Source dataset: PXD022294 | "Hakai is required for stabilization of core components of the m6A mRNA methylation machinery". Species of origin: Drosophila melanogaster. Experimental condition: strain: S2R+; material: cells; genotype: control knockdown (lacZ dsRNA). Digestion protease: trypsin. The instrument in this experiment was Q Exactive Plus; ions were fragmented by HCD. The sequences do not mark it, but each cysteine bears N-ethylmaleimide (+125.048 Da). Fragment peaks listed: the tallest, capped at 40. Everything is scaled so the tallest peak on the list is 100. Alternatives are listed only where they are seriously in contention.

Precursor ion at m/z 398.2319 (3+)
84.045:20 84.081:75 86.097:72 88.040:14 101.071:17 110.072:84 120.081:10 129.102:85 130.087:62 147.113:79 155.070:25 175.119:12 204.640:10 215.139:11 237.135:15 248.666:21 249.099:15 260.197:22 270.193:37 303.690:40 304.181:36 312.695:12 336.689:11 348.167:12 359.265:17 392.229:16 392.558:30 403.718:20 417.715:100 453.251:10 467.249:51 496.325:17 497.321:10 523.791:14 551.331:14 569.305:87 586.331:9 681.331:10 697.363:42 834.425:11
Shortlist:
* RLPSDQHVIK (prob. 0.99)
Monoisotopic mass: 1191.6724 Da
Mass error: +1.2 ppm
Intensity explained: 84%
Species: Drosophila melanogaster
Observed mass: 1191.674 Da
Stretches of unproven order: R1-L2, P3-D5
Peak annotations:
mz,ion
147.113,y1
260.197,y2
359.265,y3
496.325,y4
248.666,y4 2+
312.695,y5 2+
270.193,b2
569.305,b5
697.363,b6
834.425,b7
417.715,b7 2+
467.249,b8 2+
523.791,b9 2+
129.102,y1-H2O
130.087,y1-NH3
304.181,y5-NH3 2+
453.251,y8-H2O 2+
175.119,b3-H2O 2+
392.229,parent-H2O 3+
392.558,parent-NH3 3+
237.135,internal-HV
84.045,imm Q-NH3
84.081,imm K-NH3
86.097,imm L/I
88.040,imm D
101.071,imm Q
110.072,imm H